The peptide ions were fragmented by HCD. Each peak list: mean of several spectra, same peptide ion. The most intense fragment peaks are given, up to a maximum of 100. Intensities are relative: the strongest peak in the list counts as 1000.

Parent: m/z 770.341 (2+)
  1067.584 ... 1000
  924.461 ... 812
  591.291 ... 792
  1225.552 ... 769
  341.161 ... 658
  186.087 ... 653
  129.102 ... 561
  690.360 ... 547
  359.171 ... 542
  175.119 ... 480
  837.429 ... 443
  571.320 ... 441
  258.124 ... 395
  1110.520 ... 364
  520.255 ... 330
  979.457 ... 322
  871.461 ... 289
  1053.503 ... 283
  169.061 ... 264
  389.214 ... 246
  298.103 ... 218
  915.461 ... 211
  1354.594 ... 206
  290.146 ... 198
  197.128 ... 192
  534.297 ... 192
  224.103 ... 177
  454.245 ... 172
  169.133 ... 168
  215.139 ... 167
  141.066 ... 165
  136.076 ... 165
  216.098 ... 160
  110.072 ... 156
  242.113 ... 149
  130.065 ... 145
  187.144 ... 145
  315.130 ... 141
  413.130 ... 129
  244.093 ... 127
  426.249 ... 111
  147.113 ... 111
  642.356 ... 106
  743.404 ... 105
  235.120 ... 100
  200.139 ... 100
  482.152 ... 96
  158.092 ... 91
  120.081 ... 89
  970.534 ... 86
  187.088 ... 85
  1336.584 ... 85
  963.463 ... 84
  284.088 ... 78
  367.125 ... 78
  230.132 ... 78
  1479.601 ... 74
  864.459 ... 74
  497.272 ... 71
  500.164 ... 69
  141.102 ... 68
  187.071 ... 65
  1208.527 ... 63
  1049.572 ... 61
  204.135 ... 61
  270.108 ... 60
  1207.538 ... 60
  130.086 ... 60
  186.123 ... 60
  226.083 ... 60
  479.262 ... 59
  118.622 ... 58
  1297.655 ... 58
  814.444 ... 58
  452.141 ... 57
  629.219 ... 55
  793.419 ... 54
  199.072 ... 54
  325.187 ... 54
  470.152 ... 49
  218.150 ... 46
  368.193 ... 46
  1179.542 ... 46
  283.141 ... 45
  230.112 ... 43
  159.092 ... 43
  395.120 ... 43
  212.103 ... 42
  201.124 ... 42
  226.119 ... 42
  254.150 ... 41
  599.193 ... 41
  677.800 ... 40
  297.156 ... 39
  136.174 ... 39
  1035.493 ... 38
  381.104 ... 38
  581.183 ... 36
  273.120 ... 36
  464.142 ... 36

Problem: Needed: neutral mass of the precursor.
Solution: It comes to 1538.667 Da, via (m/z − 1.00728) × 2.

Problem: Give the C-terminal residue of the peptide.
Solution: Arginine, written R.

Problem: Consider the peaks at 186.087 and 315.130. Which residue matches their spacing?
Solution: The gap equals 129.043 and corresponds to glutamate (E), which has a residue mass of 129.043.

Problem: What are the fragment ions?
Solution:
924.461,y8
591.291,y5
1225.552,y11
186.087,b2
690.360,y6
175.119,y1
837.429,y7
1110.520,y10
520.255,y4
1053.503,y9
169.061,b2-NH3
389.214,y3
298.103,b3-NH3
1354.594,y12
290.146,y2
216.098,int NE-CO
315.130,b3
413.130,b4-NH3
244.093,int NE
158.092,a2
120.081,imm. F
187.088,b2 isotope
1336.584,y12-H2O
187.071,int GE
1208.527,y11-NH3
1207.538,y11-H2O
226.083,int NE-H2O
470.152,b5-NH3
599.193,b6-NH3
677.800,y12 2+
1035.493,y9-H2O
273.120,y2-NH3

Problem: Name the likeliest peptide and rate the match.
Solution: ANEN[Deamidated]GESFVAMVDR, 99%